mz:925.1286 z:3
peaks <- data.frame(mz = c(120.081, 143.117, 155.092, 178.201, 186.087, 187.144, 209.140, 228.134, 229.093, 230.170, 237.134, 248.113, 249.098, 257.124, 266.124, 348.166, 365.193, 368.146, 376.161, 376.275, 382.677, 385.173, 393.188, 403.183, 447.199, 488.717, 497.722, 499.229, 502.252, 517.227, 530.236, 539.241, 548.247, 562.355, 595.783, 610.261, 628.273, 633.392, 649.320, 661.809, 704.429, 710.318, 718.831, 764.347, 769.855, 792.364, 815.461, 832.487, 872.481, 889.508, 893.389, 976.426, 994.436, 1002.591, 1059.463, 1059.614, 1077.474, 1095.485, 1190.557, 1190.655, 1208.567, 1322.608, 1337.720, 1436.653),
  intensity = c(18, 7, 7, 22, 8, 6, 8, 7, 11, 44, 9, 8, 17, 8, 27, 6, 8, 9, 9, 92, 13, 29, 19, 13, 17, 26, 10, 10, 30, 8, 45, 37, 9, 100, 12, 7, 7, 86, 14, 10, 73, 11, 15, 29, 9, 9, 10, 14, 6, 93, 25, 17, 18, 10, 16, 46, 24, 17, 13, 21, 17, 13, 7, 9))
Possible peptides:
  HQHVFDETTLNNFMGLGQAAWK(tmt) (confident)
Modifications: a TMT 6/10/11-plex tag on K22
Precursor error: -0.2 ppm
Share of listed intensity explained: 88%
Source protein: Fumarylacetoacetase (Fah, P35505)
Protein positions: 58-79
Protein's organism: Mus musculus
Peak assignments:
ion	m/z
y1	376.275
y2	562.355
y3	633.392
y4	704.429
y5	832.487
y6	889.508
y7	1002.591
y8	1059.614
y9	1190.655
y10	1337.720
b2	266.124
b3	403.183
b4	502.252
b5	649.320
b6	764.347
b6^2	382.677
b7	893.389
b7^2	447.199
b8	994.436
b8^2	497.722
b9	1095.485
b9^2	548.247
b10	1208.567
b11	1322.608
b11^2	661.809
b12	1436.653
b12^2	718.831
b13^2	792.364
y5-NH3	815.461
y6-NH3	872.481
b2-H2O	248.113
b2-NH3	249.098
b3-H2O	385.173
b8-H2O	976.426
b8-H2O^2	488.717
b9-H2O	1077.474
b9-H2O^2	539.241
b10-H2O	1190.557
b10-H2O^2	595.783
b12-NH3^2	710.318
internal-GQ	186.087
internal-HV-CO	209.140
internal-LN	228.134
internal-NN	229.093
internal-HV	237.134
internal-GQA	257.124
internal-QHV	365.193
internal-NNF	376.161
internal-HVFD	499.229
immonium F	120.081
cleaved tag	230.170

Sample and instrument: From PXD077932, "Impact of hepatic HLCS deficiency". The biological material was derived from Mus musculus. Sample details: run type: fraction series; material: liver; genotype: Hlcs floxed; time: 24 h fasted; tmt mix: eGFP-injected control and iCre-injected Hlcs liver knockout; fraction: 7. Proteolytic enzyme: trypsin. Instrument = Orbitrap Fusion Lumos; fragmentation = HCD.